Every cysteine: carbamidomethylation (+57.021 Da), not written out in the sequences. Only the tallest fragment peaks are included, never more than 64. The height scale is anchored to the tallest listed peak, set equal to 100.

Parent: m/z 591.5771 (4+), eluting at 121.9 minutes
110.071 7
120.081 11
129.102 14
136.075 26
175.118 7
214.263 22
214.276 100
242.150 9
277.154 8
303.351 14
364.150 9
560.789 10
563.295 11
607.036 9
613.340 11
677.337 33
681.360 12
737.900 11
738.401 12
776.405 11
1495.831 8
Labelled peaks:
m/z 175.118: y1
m/z 563.295: y4
m/z 677.337: y5
m/z 776.405: y6
m/z 242.150: b2
m/z 681.360: b12(2+)
m/z 737.900: b13(2+)
m/z 613.340: y5-64
m/z 110.071: Imm-H
m/z 738.401: b13(2+)+i
Potential peptides:
1. LQGVNINDKHIELIVNQM[+15.9949]LR, probability 0.90
Modified residues: oxidation on M18
Monoisotopic mass: 2362.2791 Da
Error: +0.1 ppm
Intensity explained: 35%
Backbone bonds with an ion: 7 of 19
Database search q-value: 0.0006
Stretches of unproven order: L1-Q2, G3-E12, Q17-L19

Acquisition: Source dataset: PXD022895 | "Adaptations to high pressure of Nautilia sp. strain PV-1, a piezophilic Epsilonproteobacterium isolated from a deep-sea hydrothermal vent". Source organism: Nautilia sp. PV-1. Experimental condition: strain: PV-1; material: cells; genome: NZ_CP026530. Enzyme used for proteolysis: trypsin. Spectra were acquired on Q Exactive HF.